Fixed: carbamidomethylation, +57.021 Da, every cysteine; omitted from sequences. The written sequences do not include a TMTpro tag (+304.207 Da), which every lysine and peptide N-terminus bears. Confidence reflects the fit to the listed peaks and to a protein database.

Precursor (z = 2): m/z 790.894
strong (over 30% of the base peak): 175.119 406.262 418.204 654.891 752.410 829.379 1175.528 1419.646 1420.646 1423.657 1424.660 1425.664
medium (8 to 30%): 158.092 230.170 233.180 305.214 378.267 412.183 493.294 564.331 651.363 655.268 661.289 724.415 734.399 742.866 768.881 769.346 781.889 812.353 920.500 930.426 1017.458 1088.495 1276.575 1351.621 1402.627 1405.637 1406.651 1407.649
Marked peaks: 175.119 = y1 +R | 418.204 = y3 +QD | 661.289 = y6 +GGE | 829.379 = y8 +PA | 930.426 = y9 +T | 1017.458 = y10 +S | 1088.495 = y11 +A | 1175.528 = y12 +S | 406.262 = b1 +T | 493.294 = b2 +S | 564.331 = b3 +A | 651.363 = b4 +S | 752.410 = b5 +T | 920.500 = b7 +PA | 158.092 = y1-NH3 | 812.353 = y8-NH3 | 734.399 = b5-H2O | 378.267 = a1 | 724.415 = a5 | 781.889 = prec-H2O++ | 412.183 = int PAGGE | 305.214 = cleaved tag
Matches:
  TSASTPAGGEQDR, 99%
Molecular formula: C57[13C]7H106N18[15N]2O26
Calculated monoisotopic mass: 1579.7763 Da
Bond coverage: 8 of 12
Order taken from the database: P6-A7, G8-E10, Q11-D12

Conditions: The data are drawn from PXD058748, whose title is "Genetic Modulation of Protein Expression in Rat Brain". The specimen is from Rattus norvegicus. The proteins had been digested by trypsin. Run on Orbitrap Fusion, fragmented with HCD.